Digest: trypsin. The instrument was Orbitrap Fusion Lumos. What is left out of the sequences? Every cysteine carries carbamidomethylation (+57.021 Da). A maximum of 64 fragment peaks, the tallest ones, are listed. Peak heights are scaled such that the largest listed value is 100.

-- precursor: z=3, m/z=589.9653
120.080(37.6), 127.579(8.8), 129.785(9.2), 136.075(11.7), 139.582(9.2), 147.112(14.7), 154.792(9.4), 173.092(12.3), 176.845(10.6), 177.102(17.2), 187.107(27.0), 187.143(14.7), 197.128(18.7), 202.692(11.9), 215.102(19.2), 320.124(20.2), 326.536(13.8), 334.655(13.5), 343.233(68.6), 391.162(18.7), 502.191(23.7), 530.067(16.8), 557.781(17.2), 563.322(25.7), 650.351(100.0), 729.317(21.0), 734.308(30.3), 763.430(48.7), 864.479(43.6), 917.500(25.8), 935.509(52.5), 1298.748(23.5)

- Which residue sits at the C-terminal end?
  Lysine (K).

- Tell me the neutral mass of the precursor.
  Taking the proton mass 1.00728 off the m/z and then multiplying by 3 gives 1766.874 Da.

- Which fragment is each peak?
  147.112  y1 +K
343.233  y3 +PV
563.322  y5 +GY
650.351  y6 +S
763.430  y7 +L
864.479  y8 +T
935.509  y9 +A
734.308  b7
917.500  y9-H2O
502.191  b5-H2O
173.092  a2
187.107  int. DV-CO
197.128  int. PV
215.102  int. DV
320.124  int. GFD
391.162  int. AGFD
120.080  imm(F)
136.075  imm(Y)

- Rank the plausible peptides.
  EAGFDVDVATLSGYPVK
Match confidence: 99%
Runners-up: -